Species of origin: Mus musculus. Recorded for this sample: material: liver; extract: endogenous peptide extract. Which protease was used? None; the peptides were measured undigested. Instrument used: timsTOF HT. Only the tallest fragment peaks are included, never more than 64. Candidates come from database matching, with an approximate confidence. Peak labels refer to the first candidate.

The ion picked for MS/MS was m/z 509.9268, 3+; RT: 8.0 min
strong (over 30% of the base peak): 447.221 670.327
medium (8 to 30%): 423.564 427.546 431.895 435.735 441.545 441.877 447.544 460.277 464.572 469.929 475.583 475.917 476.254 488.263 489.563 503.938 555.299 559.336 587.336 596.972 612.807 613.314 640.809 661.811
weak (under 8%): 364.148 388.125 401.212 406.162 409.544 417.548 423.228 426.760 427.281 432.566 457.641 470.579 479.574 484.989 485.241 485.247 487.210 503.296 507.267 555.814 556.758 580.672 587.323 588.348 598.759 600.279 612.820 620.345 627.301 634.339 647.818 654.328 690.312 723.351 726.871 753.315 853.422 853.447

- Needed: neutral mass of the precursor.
  1526.759 Da, which is the difference m/z − 1.00728 multiplied by 3.

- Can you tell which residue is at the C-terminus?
  Glycine, i.e. G.

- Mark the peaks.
  488.263 is b4, 587.336 is b5 +V, 853.447 is b7 +HE, 555.299 is b9++ +KQ, 612.807 is b10++ +D, 670.327 is b11++ +D, 726.871 is b12++ +L, 627.301 is y11-NH3++, 661.811 is b11-NH3++, 559.336 is a5

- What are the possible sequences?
  1. RTMVVHEKQDDLG (0.99)

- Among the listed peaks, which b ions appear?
  b4, b5, b7, b9, b10, b11 and b12.

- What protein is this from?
  Superoxide dismutase [Cu-Zn] (Sod1, P08228), residues 116 to 128.

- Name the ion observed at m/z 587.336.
  That peak, m/z 587.336, is b5: the first 5 residues (RTMVV), charge 1+.

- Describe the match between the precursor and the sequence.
  Error in ppm: +4.9 (calculated m/z 509.9243).